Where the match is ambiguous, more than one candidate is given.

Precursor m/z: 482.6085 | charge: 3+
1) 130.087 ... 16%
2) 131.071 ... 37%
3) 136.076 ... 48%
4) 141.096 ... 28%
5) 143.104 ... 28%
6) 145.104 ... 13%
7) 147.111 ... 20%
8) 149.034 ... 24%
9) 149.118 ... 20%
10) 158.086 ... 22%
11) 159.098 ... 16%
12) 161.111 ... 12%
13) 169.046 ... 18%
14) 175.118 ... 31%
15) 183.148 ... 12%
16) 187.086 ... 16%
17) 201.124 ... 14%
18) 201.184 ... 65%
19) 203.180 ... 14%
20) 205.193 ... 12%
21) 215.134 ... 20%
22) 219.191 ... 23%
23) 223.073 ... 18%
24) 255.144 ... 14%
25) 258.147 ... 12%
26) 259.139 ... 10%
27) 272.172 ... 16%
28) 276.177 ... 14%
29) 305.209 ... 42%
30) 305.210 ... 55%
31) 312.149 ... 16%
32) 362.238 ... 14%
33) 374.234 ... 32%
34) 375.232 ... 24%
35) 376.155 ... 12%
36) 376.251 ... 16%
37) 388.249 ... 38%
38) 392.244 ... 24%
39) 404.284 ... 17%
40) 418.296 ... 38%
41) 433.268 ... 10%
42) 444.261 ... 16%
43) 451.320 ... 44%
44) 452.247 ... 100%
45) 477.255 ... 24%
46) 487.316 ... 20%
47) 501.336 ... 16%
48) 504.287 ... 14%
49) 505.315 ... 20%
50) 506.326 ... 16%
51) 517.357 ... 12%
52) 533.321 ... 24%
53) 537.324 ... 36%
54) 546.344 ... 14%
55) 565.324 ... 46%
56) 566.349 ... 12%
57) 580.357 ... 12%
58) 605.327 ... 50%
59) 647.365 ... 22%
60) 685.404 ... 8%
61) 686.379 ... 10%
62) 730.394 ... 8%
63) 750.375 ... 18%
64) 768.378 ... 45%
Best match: [iTRAQ8plex]-M[Oxidation]LLYTEVTR (prob. 0.90)
Modified residues: an iTRAQ 8-plex tag on the N-terminus and oxidation on M1
Elemental formula: C57[13C]7H108N15[15N]O19S
Bonds covered: 7 of 8
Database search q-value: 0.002
Measured neutral mass: 1444.804 Da
Residues the ladder does not order: V7-T8
What each peak is: 452.247 = b1 | 305.210 = intact tag | 605.327 = y5 | 136.076 = imm. Y | 565.324 = b2 | 768.378 = y6 | 537.324 = a2 | 175.118 = y1 | 375.232 = y3 | 750.375 = y6-H2O | 504.287 = y4 | 259.139 = y2-NH3

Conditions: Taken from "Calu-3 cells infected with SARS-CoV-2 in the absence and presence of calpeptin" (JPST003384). This one is from Homo sapiens. Recorded for this sample: strain: Calu-3; material: cells. Digested with trypsin. For these measurements the instrument was TripleTOF 5600.